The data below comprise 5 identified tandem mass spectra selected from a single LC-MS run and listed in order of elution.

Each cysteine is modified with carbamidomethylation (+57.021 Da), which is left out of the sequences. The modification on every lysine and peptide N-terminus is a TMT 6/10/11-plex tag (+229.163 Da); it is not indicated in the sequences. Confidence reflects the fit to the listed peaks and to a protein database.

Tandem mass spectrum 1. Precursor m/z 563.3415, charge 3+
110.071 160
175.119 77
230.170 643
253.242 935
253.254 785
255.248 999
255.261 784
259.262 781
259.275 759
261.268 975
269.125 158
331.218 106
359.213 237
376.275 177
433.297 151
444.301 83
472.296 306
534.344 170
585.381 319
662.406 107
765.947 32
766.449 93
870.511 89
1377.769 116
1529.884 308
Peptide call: ELIIGDRQTGK - high
Elemental formula: C68[13C]8H132N18[15N]2O22; Precursor neutral mass: 1687.003 Da
Matched peaks: 376.275: y1 | 433.297: y2 | 534.344: y3 | 662.406: y4 | 359.213: b1 | 472.296: b2 | 585.381: b3 | 870.511: b6 | 331.218: a1 | 444.301: a2 | 230.170: intact tag

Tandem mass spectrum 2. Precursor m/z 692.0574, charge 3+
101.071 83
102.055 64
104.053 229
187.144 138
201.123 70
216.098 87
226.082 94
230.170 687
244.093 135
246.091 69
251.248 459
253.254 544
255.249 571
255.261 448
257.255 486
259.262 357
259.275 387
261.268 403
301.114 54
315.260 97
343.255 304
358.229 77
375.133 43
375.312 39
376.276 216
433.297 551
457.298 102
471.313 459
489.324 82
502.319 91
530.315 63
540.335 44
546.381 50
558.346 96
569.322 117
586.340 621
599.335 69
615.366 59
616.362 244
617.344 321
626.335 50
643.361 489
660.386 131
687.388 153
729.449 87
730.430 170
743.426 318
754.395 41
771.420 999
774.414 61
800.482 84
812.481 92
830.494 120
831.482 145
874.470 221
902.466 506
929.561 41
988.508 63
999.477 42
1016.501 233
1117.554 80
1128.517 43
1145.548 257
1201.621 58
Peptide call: QVTESQLADVNNIGK - fairly high
Elemental formula: C83[13C]8H154N22[15N]2O30; Precursor neutral mass: 2073.150 Da
Matched peaks: 376.276: y1 | 433.297: y2 | 546.381: y3 | 358.229: b1 | 457.298: b2 | 558.346: b3 | 687.388: b4 | 774.414: b5 | 1201.621: b9 | 540.335: b3-H2O | 101.071: immonium Q | 102.055: immonium E | 230.170: intact tag

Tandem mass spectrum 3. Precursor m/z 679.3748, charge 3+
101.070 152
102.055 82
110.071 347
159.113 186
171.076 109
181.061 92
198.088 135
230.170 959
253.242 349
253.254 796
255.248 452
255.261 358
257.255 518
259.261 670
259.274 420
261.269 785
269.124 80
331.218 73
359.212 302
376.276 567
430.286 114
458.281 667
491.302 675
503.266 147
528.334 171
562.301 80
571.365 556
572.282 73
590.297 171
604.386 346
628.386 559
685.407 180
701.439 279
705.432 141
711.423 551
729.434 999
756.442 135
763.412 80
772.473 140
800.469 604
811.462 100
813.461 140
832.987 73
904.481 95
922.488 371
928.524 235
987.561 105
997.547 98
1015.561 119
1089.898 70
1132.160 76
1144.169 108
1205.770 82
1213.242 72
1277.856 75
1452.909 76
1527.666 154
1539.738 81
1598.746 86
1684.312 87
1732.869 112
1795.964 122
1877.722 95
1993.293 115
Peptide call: EVLGTAQSVGCTIDK - high
Elemental formula: C81[13C]8H152N20[15N]2O29S; Precursor neutral mass: 2035.103 Da
Matched peaks: 376.276: y1 | 491.302: y2 | 604.386: y3 | 705.432: y4 | 922.488: y6 | 359.212: b1 | 458.281: b2 | 571.365: b3 | 628.386: b4 | 729.434: b5 | 800.469: b6 | 928.524: b7 | 1015.561: b8 | 904.481: y6-H2O | 711.423: b5-H2O | 997.547: b8-H2O | 331.218: a1 | 430.286: a2 | 701.439: a5 | 772.473: a6 | 987.561: a8 | 101.070: immonium Q | 102.055: immonium E | 230.170: intact tag

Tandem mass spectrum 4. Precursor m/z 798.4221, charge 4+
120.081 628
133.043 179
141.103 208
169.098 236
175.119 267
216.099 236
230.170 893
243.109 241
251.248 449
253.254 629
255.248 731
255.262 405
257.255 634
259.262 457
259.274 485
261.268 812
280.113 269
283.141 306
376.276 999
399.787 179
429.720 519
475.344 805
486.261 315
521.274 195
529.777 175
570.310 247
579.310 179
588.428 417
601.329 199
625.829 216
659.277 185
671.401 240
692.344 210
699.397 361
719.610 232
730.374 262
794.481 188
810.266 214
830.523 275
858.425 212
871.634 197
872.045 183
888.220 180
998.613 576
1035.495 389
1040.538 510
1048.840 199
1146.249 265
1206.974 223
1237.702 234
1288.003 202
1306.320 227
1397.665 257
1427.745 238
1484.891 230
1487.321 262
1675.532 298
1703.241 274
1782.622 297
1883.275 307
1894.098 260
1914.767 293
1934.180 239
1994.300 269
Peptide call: AYHEQLSVAEITNACFEPANQLVK - fairly high
Elemental formula: C136[13C]8H226N34[15N]2O43S; Precursor neutral mass: 3189.659 Da
Matched peaks: 376.276: y1 | 475.344: y2 | 588.428: y3 | 830.523: y5 | 998.613: y7 | 601.329: b3 | 730.374: b4 | 858.425: b5 | 429.720: b5²⁺ | 486.261: b6²⁺ | 529.777: b7²⁺ | 579.310: b8²⁺ | 1040.538: b7-H2O | 570.310: b8-H2O²⁺ | 283.141: int. PAN | 120.081: immonium F | 133.043: immonium C(cam) | 230.170: intact tag

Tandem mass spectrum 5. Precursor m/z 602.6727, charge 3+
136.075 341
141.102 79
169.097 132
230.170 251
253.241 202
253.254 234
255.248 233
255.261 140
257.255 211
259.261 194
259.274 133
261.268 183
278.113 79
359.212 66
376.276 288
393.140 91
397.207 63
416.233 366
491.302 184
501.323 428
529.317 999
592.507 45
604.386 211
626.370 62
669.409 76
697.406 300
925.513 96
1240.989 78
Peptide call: EGIPALDNYLDK - high
Elemental formula: C76[13C]8H134N16[15N]2O25; Precursor neutral mass: 1804.996 Da
Matched peaks: 376.276: y1 | 491.302: y2 | 604.386: y3 | 359.212: b1 | 416.233: b2 | 529.317: b3 | 626.370: b4 | 697.406: b5 | 925.513: b7 | 501.323: a3 | 669.409: a5 | 141.102: int. PA-CO | 169.097: int. PA | 278.113: int. NY | 393.140: int. DNY | 397.207: int. PALD | 136.075: immonium Y | 230.170: intact tag

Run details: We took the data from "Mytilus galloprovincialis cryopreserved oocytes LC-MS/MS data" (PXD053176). Sample source (organism): Mytilus galloprovincialis. The sample was digested using trypsin. MS/MS acquired on LTQ Orbitrap Elite.